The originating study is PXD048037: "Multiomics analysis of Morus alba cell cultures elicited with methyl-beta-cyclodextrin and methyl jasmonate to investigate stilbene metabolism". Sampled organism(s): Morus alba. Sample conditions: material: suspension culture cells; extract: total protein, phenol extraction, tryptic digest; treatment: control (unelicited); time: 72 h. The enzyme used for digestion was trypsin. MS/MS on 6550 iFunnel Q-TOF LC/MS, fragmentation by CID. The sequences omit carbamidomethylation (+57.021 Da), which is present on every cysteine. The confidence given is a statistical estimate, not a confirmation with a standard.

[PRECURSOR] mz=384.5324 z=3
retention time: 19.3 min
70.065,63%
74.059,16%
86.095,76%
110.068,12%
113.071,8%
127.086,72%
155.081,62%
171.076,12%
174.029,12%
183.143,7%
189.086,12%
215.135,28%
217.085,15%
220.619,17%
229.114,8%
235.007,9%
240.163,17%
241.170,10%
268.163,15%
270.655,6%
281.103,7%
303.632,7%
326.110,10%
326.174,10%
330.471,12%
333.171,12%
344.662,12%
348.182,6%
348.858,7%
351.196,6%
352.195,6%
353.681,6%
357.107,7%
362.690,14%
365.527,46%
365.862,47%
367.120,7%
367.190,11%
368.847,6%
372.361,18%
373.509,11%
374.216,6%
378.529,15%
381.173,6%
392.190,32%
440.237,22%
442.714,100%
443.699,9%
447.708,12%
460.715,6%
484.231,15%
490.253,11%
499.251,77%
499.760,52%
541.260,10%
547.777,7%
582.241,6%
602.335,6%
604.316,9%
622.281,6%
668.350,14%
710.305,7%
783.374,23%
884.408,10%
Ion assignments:
* 440.237 = y3
* 220.619 = y3++
* 668.350 = y5
* 783.374 = y6
* 392.190 = y6++
* 884.408 = y7
* 442.714 = y7++
* 499.251 = y8++
* 333.171 = y8+++
* 547.777 = y9++
* 155.081 = b2
* 268.163 = b3
* 484.231 = b5
* 490.253 = y8-H2O++
* 351.196 = b4-H2O
* 127.086 = a2
* 378.529 = precursor-H2O+++
* 215.135 = int(IT)
* 70.065 = P immonium
* 74.059 = T immonium
* 86.095 = L/I immonium
ID: GPITDEVHQR (0.99)
Chemical formula: C48H78N16O17; Mass error: +2.0 ppm; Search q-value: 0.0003; Source protein: Lysosomal alpha-mannosidase (L484_008686, W9R0K3); Location: 560-569; Precursor neutral mass: 1150.575 Da